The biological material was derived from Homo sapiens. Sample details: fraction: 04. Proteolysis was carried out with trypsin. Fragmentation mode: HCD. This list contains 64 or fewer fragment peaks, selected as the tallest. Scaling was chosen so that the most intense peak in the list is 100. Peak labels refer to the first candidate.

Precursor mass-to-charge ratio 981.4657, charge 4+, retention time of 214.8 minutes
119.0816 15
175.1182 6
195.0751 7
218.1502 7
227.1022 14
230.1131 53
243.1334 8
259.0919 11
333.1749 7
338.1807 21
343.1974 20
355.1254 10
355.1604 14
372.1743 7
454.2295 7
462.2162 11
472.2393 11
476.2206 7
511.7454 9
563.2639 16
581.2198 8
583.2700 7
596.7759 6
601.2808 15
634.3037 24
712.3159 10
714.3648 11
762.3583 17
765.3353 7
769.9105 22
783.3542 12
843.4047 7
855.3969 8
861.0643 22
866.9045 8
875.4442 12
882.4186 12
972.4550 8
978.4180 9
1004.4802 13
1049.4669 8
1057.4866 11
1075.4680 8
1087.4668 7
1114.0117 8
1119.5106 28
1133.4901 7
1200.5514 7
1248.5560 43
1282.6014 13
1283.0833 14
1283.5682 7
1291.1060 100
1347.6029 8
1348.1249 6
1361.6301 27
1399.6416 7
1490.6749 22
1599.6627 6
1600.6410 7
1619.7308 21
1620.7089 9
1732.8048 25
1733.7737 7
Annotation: 175.12 (y1 +R), 338.18 (y2 +Y), 978.42 (y8), 1075.47 (y9 +P), 1347.60 (y12 +SQG), 1599.66 (y14 +HD), 1057.49 (y19(2+)), 1114.01 (y20(2+) +I), 1291.11 (y23(2+) +PEQ), 861.06 (y23(3+)), 259.09 (b2 +EE), 712.32 (b6), 783.35 (b7 +A), 882.42 (b8 +V), 1282.60 (y23-NH3(2+)), 355.13 (b3-H2O), 581.22 (b5-H2O), 765.34 (b7-H2O), 355.16 (internal-PEQ), 454.23 (internal-NPEI)
Best candidate: EENPEIAVSASTIPEQIQSLSVHDSQGPPNANEDYR isolated at M+1 (confidence 0.90)
Mods: none
Formula: C165H257N47O64
Explained intensity: 33%
Backbone bonds with an ion: 13 of 35
Protein match: STE20/SPS1-related proline-alanine-rich protein kinase (STK39, Q9UEW8)
Precursor neutral mass: 3921.834 Da (M+1 peak)
Order not shown by the fragments: N3-I6, S9-I13, P14-Q16, Q18-V22, H23-D24, S25-G27, P29-D34